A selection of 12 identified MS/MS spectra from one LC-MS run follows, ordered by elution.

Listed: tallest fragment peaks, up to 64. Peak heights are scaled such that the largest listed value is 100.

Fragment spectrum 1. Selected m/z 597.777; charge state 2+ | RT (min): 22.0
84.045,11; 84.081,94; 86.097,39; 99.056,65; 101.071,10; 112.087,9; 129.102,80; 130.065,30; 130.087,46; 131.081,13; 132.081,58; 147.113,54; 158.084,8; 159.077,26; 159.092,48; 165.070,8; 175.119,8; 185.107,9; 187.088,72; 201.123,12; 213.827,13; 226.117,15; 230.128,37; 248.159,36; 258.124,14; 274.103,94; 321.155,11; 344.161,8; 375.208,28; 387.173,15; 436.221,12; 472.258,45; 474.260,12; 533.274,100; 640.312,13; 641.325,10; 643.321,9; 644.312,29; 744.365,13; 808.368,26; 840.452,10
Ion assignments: 147.113 (y1+); 248.159 (y2+); 436.221 (y4+); 533.274 (y5+); 808.368 (y7+); 159.077 (b2+); 274.103 (b3+); 129.102 (y1-H2O+); 130.087 (y1-NH3+); 643.321 (y6-H2O+); 644.312 (y6-NH3+); 744.365 (y7-CH4SO+); 131.081 (a2+); 84.045 (immonium Q-NH3); 84.081 (immonium K-NH3); 86.097 (immonium L/I); 101.071 (immonium Q)
Proposed sequence: TGDIM[Oxidation]QPGMTK
Confidence in the match: 99%
Monoisotopic mass: 1193.5420 Da; Backbone bonds with an ion: 7 of 10; Observed mass: 1193.539 Da

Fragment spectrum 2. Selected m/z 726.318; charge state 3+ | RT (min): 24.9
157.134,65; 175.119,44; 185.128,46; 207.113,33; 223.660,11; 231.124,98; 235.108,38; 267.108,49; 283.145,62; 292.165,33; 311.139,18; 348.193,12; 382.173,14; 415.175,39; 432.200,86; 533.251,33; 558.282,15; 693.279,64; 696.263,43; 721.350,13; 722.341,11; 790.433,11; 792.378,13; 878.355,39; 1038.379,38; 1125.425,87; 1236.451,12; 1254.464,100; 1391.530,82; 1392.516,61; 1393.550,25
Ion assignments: 175.119 (y1+); 432.200 (y3+); 533.251 (y4+); 693.279 (y5+); 878.355 (y7+); 1038.379 (y8+); 1125.425 (y9+); 1254.464 (y10+); 1391.530 (y11+); 696.263 (y11++); 185.128 (b2+); 348.193 (b3+); 415.175 (y3-NH3+); 1236.451 (y10-H2O+); 157.134 (a2+); 207.113 (int. AY-CO); 235.108 (int. AY); 267.108 (int. HE); 283.145 (int. YF-CO); 292.165 (int. YK); 311.139 (int. YF); 382.173 (int. AYF)
Proposed sequence: IAYFYKHESC[Carbamidomethyl]GQC[Carbamidomethyl]TPC[Carbamidomethyl]R
Confidence in the match: 99%
Monoisotopic mass: 2175.9289 Da; Backbone bonds with an ion: 11 of 16; Observed mass: 2175.932 Da

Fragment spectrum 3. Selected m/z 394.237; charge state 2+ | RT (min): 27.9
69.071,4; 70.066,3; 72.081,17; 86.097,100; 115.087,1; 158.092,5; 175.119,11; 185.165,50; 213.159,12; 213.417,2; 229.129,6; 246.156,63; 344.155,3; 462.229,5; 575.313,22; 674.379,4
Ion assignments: 175.119 (y1+); 246.156 (y2+); 462.229 (y4+); 575.313 (y5+); 674.379 (y6+); 213.159 (b2+); 158.092 (y1-NH3+); 229.129 (y2-NH3+); 344.155 (y3-NH3+); 185.165 (a2+); 72.081 (immonium V); 86.097 (immonium L/I)
Proposed sequence: IVLTDAR
Confidence in the match: 99%
Monoisotopic mass: 786.4600 Da; Backbone bonds with an ion: 5 of 6; Observed mass: 786.459 Da

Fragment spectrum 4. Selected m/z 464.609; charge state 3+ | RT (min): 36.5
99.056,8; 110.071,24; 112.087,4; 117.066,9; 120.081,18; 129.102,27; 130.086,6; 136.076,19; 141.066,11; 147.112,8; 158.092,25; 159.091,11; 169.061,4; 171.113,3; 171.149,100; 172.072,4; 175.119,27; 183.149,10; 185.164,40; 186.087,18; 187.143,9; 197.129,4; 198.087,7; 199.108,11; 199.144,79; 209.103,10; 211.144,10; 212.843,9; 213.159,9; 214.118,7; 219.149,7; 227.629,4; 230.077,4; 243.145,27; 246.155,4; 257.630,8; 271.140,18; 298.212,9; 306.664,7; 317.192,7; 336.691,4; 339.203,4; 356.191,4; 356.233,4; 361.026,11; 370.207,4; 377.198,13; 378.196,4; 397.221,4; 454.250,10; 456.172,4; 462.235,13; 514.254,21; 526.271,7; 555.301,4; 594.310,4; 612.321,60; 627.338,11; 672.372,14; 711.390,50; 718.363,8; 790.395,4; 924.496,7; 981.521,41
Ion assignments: 175.119 (y1+); 246.155 (y2+); 317.192 (y3+); 454.250 (y4+); 227.629 (y4++); 555.301 (y5+); 612.321 (y6+); 306.664 (y6++); 711.390 (y7+); 924.496 (y10+); 981.521 (y11+); 199.144 (b2+); 298.212 (b3+); 158.092 (y1-NH3+); 594.310 (y6-H2O+); 397.221 (y8-NH3++); 171.149 (a2+); 171.113 (int. LG); 172.072 (int. GGG); 185.164 (int. VL-CO); 209.103 (int. HA); 213.159 (int. VL); 214.118 (int. GGV); 271.140 (int. GGGV); 110.071 (immonium H); 112.087 (immonium R-NH3)
Proposed sequence: VVVLGGGVVGTHAAR
Confidence in the match: 99%
Monoisotopic mass: 1390.8045 Da; Backbone bonds with an ion: 11 of 14; Observed mass: 1390.805 Da

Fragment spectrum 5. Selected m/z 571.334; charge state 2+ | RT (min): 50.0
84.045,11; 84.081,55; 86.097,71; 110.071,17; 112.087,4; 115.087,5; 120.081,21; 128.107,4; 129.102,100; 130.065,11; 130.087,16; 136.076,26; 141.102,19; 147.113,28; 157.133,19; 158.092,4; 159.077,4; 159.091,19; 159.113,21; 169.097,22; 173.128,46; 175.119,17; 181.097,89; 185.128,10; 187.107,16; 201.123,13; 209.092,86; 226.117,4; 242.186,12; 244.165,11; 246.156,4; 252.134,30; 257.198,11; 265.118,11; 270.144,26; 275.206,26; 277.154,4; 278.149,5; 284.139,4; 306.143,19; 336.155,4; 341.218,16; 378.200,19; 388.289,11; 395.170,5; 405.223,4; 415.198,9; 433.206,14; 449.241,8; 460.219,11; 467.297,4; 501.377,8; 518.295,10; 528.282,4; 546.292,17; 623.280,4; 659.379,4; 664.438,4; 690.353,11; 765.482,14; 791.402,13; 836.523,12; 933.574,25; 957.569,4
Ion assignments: 147.113 (y1+); 275.206 (y2+); 388.289 (y3+); 501.377 (y4+); 664.438 (y5+); 765.482 (y6+); 836.523 (y7+); 933.574 (y8+); 467.297 (y8++); 209.092 (b2+); 306.143 (b3+); 129.102 (y1-H2O+); 130.087 (y1-NH3+); 257.198 (y2-H2O+); 460.219 (b5-H2O+); 623.280 (b6-H2O+); 84.045 (a1+); 181.097 (a2+); 278.149 (a3+); 141.102 (int. PA-CO); 169.097 (int. PA); 242.186 (int. IK); 252.134 (int. PAT-H2O); 265.118 (int. TY); 270.144 (int. PAT); 277.154 (int. YL); 336.155 (int. ATY); 378.200 (int. TYL); 433.206 (int. PATY); 449.241 (int. ATYL); 546.292 (int. PATYL); 659.379 (int. PATYLI); 84.081 (immonium K-NH3); 86.097 (immonium L/I); 136.076 (immonium Y)
Proposed sequence: [Gln->pyro-Glu]-QPPATYLIKK
Confidence in the match: 99%
Monoisotopic mass: 1140.6543 Da; Backbone bonds with an ion: 8 of 9; Observed mass: 1140.653 Da

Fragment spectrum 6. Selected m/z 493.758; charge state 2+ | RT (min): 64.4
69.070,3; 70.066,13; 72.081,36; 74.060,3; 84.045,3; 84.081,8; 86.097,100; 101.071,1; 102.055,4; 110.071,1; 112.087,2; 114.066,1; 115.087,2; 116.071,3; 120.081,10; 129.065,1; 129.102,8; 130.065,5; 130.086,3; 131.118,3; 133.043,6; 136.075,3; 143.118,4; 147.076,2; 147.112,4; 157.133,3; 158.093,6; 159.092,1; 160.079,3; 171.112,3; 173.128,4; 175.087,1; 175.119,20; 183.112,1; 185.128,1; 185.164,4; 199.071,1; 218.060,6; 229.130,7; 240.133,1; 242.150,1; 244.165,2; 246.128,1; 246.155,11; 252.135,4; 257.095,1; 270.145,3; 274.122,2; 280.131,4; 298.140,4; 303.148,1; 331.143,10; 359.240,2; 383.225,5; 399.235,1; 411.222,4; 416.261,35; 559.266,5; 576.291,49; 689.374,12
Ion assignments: 175.119 (y1+); 246.155 (y2+); 359.240 (y3+); 416.261 (y4+); 576.291 (y5+); 689.374 (y6+); 199.071 (b2+); 298.140 (b3+); 411.222 (b4+); 158.093 (y1-NH3+); 229.130 (y2-NH3+); 399.235 (y4-NH3+); 559.266 (y5-NH3+); 280.131 (b3-H2O+); 84.045 (a1+); 270.145 (a3+); 143.118 (int. GL-CO); 157.133 (int. LA-CO); 171.112 (int. GL); 185.128 (int. LA); 218.060 (int. C[Carbamidomethyl]G); 242.150 (int. GLA); 246.128 (int. IC[Carbamidomethyl]-CO); 274.122 (int. IC[Carbamidomethyl]); 331.143 (int. IC[Carbamidomethyl]G); 72.081 (immonium V); 86.097 (immonium L/I); 101.071 (immonium Q); 112.087 (immonium R-NH3); 133.043 (immonium C(cam))
Proposed sequence: [Gln->pyro-Glu]-QSVIC[Carbamidomethyl]GLAR
Confidence in the match: 99%
Monoisotopic mass: 985.5015 Da; Backbone bonds with an ion: 7 of 8; Observed mass: 985.501 Da

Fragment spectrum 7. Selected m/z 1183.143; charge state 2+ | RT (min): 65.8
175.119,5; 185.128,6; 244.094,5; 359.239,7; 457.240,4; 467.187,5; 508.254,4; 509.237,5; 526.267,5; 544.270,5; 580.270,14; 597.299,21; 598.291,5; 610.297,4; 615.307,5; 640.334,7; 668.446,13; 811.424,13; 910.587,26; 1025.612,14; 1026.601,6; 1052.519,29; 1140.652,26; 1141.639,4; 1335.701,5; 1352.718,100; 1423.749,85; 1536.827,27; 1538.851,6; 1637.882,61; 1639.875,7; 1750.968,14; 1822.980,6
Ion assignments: 175.119 (y1+); 359.239 (y3+); 668.446 (y6+); 910.587 (y8+); 1025.612 (y9+); 1140.652 (y10+); 1352.718 (y12+); 1423.749 (y13+); 1536.827 (y14+); 1637.882 (y15+); 1750.968 (y16+); 185.128 (b2+); 457.240 (b5+); 544.270 (b6+); 615.307 (b7+); 1335.701 (y12-NH3+); 526.267 (b6-H2O+); 597.299 (b7-H2O+); 598.291 (b7-NH3+); 811.424 (b9-H2O+)
Proposed sequence: AITNGSAITIAPDDDKNPVIALR
Confidence in the match: 99%
Monoisotopic mass: 2364.2649 Da; Backbone bonds with an ion: 14 of 22; Observed mass: 2364.271 Da

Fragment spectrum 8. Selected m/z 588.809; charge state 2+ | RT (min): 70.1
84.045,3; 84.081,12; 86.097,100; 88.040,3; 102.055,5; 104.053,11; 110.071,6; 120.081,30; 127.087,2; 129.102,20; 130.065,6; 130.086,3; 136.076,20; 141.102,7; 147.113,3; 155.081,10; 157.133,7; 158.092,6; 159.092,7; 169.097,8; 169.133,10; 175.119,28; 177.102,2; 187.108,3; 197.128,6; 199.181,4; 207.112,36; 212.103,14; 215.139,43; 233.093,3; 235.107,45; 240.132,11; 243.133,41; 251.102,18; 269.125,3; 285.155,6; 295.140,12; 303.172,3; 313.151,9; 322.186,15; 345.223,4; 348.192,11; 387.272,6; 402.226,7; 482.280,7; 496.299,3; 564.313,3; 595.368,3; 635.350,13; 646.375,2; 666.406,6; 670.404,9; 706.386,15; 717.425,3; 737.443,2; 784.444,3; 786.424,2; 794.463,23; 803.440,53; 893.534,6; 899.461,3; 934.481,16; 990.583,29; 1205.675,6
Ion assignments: 175.119 (y1+); 322.186 (y2+); 564.313 (y4+); 635.350 (y5+); 706.386 (y6+); 803.440 (y7+); 402.226 (y7++); 934.481 (y8+); 243.133 (b2+); 158.092 (y1-NH3+); 215.139 (a2+); 141.102 (int. PA-CO); 169.097 (int. PA); 240.132 (int. PAA); 84.045 (immonium E-H2O); 86.097 (immonium L/I); 102.055 (immonium E); 104.053 (immonium M); 120.081 (immonium F)
Proposed sequence: IEMPAAIEFR
Confidence in the match: 99%
Monoisotopic mass: 1175.6009 Da; Backbone bonds with an ion: 7 of 9; Observed mass: 1175.603 Da

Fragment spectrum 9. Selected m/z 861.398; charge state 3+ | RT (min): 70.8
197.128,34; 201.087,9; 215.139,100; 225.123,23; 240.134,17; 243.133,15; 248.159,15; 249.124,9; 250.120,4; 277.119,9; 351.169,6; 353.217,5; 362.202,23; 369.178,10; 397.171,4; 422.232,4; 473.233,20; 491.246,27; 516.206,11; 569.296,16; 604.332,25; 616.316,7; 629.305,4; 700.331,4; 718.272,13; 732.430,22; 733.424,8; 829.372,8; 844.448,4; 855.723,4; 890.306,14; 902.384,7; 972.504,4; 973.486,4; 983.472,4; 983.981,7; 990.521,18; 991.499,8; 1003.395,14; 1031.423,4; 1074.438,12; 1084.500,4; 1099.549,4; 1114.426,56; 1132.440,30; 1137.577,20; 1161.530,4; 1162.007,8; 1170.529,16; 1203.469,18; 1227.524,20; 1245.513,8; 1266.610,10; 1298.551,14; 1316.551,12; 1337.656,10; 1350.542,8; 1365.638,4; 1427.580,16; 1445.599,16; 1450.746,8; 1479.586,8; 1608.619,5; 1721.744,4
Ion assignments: 248.159 (y2+); 362.202 (y3+); 491.246 (y4+); 604.332 (y5+); 732.430 (y6+); 990.521 (y8+); 1137.577 (y9+); 569.296 (y9++); 1266.610 (y10+); 1337.656 (y11+); 1450.746 (y12+); 983.472 (y16++); 1084.500 (y18++); 1170.529 (y20++); 243.133 (b2+); 902.384 (b8+); 1132.440 (b10+); 1245.513 (b11+); 1316.551 (b12+); 1445.599 (b13+); 1721.744 (b15+); 473.233 (y4-H2O+); 844.448 (y7-NH3+); 422.232 (y7-H2O++); 972.504 (y8-H2O+); 973.486 (y8-NH3+); 1161.530 (y20-H2O++); 1162.007 (y20-NH3++); 225.123 (b2-H2O+); 397.171 (b4-H2O+); 1114.426 (b10-H2O+); 1227.524 (b11-H2O+); 1298.551 (b12-H2O+); 1427.580 (b13-H2O+); 215.139 (a2+); 855.723 (parent-NH3+++); 201.087 (int. AE); 249.124 (int. EF-CO); 277.119 (int. EF); 516.206 (int. DERD); 983.981 (y16++ isotope)
Proposed sequence: ELGDSDERDDIAEFEEKIENTK
Confidence in the match: 99%
Monoisotopic mass: 2581.1668 Da; Backbone bonds with an ion: 15 of 21; Observed mass: 2581.172 Da

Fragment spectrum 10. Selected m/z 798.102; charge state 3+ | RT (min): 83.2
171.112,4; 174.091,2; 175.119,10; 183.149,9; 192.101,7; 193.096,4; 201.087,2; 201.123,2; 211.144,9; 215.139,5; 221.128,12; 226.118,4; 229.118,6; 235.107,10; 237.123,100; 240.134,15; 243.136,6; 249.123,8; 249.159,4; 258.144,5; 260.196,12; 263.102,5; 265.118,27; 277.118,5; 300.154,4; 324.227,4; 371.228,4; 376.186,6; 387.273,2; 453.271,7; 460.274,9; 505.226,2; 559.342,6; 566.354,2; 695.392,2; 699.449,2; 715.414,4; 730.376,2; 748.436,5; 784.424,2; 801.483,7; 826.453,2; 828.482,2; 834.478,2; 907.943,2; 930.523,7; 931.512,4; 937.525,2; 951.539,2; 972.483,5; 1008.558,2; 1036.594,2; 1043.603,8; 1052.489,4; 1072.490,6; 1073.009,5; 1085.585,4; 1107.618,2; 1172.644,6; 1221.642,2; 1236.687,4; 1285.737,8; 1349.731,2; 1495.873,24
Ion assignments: 260.196 (y2+); 460.274 (y4+); 559.342 (y5+); 801.483 (y7+); 930.523 (y8+); 1043.603 (y9+); 1172.644 (y10+); 1285.737 (y11+); 1495.873 (y13+); 748.436 (y13++); 265.118 (b2+); 371.228 (y3-H2O+); 237.123 (a2+); 171.112 (int. VA); 183.149 (int. PI-CO); 201.087 (int. AE); 201.123 (int. LD-CO); 211.144 (int. PI); 229.118 (int. LD); 235.107 (int. DF-CO); 240.134 (int. EK-H2O); 249.123 (int. FE-CO); 258.144 (int. EK); 263.102 (int. DF); 277.118 (int. FE); 300.154 (int. VAE); 324.227 (int. PIL); 376.186 (int. LDF); 453.271 (int. PILE); 505.226 (int. LDFE); 566.354 (int. PILEL); 695.392 (int. PILELE)
Proposed sequence: TYLDFEKPILELENKVAELK
Confidence in the match: 99%
Monoisotopic mass: 2391.2937 Da; Backbone bonds with an ion: 10 of 19; Observed mass: 2391.284 Da

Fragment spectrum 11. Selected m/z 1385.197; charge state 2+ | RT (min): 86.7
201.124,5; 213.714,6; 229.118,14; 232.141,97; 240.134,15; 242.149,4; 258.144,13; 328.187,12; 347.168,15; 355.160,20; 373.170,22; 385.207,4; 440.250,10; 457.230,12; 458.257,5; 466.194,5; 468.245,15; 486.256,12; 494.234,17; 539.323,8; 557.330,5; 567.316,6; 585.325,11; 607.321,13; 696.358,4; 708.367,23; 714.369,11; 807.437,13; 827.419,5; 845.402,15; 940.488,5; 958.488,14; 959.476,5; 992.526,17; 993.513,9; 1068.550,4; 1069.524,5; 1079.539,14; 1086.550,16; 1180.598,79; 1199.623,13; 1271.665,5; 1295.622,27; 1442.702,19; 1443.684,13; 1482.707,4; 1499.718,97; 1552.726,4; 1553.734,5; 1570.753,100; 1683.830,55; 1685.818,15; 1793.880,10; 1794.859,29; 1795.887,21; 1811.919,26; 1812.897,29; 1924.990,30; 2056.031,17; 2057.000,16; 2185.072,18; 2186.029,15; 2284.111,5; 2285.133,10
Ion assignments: 232.141 (y2+); 347.168 (y3+); 494.234 (y4+); 607.321 (y5+); 708.367 (y6+); 807.437 (y7+); 992.526 (y9+); 1079.539 (y10+); 1180.598 (y11+); 1295.622 (y12+); 1442.702 (y13+); 1499.718 (y14+); 1570.753 (y15+); 1683.830 (y16+); 1811.919 (y17+); 1924.990 (y18+); 2056.031 (y19+); 2185.072 (y20+); 2284.111 (y21+); 258.144 (b2+); 373.170 (b3+); 486.256 (b4+); 585.325 (b5+); 714.369 (b6+); 845.402 (b7+); 958.488 (b8+); 1086.550 (b9+); 1199.623 (b10+); 1482.707 (y14-NH3+); 1552.726 (y15-H2O+); 1553.734 (y15-NH3+); 1793.880 (y17-H2O+); 1794.859 (y17-NH3+); 240.134 (b2-H2O+); 355.160 (b3-H2O+); 468.245 (b4-H2O+); 567.316 (b5-H2O+); 696.358 (b6-H2O+); 940.488 (b8-H2O+); 1068.550 (b9-H2O+); 1069.524 (b9-NH3+); 557.330 (a5+); 201.124 (int. VT); 229.118 (int. DI); 242.149 (int. LQ); 328.187 (int. DIV); 457.230 (int. DIVE); 2285.133 (y21+ isotope)
Proposed sequence: EKDIVEMLQLAGFDTSGQVTLFDGR
Confidence in the match: 99%
Monoisotopic mass: 2768.3691 Da; Backbone bonds with an ion: 21 of 24; Observed mass: 2768.379 Da

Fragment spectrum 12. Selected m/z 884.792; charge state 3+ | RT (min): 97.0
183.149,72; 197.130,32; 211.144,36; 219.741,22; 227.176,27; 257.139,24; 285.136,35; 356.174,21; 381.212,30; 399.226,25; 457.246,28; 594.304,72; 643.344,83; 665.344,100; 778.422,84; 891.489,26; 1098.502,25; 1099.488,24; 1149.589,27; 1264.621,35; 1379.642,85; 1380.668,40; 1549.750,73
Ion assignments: 457.246 (y3+); 594.304 (y4+); 665.344 (y5+); 778.422 (y6+); 1149.589 (y9+); 1264.621 (y10+); 1379.642 (y11+); 1549.750 (y13+); 211.144 (b2+); 643.344 (b6+); 183.149 (a2+); 197.130 (int. PV); 227.176 (int. IL); 257.139 (int. HF-CO); 285.136 (int. HF); 356.174 (int. AHF); 399.226 (int. PVTT)
Proposed sequence: LPVTTMLYALGLDDEEILAHFYK
Confidence in the match: 90%
Monoisotopic mass: 2651.3557 Da; Backbone bonds with an ion: 10 of 22; Observed mass: 2651.354 Da

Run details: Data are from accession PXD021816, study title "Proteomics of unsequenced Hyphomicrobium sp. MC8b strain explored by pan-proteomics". Taxon: Hyphomicrobium sp. MC8b. Sample details: strain: MC8b; material: cells; medium: mineral minimal medium; time: exponential phase; genome: PRJEB40967. Digested with trypsin. Note that the instrument was Q Exactive HF.